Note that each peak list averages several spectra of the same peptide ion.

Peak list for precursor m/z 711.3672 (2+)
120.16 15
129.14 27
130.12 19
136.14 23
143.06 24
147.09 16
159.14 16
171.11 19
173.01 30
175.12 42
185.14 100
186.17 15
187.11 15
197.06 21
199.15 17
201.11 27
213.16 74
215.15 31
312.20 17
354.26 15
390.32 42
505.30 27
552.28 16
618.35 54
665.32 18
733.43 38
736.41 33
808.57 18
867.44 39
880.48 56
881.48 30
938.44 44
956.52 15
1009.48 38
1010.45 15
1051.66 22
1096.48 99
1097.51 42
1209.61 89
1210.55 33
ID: LVLSEFDLDTNR
Estimated confidence: high, 99%
Modified residues: none; Elemental formula: C62H100N16O22; Monoisotopic mass: 1420.7198 Da; Bond coverage: 9 of 11; Order taken from the database: L1-V2, T10-N11
Fragment ions:
mz,ion
120.16,F immonium
175.12,y_1
185.14,a_2
213.16,b_2
390.32,y_3
505.30,y_4
618.35,y_5
733.43,y_6
880.48,y_7
881.48,y_7 iso1
1009.48,y_8
1010.45,y_8 iso1
1096.48,y_9
1097.51,y_9 iso1
1209.61,y_10
1210.55,y_10 iso1

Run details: organism=Zea mays. The technique used to fragment the peptides was HCD. Expect fragment mass errors of up to 0.5 m/z.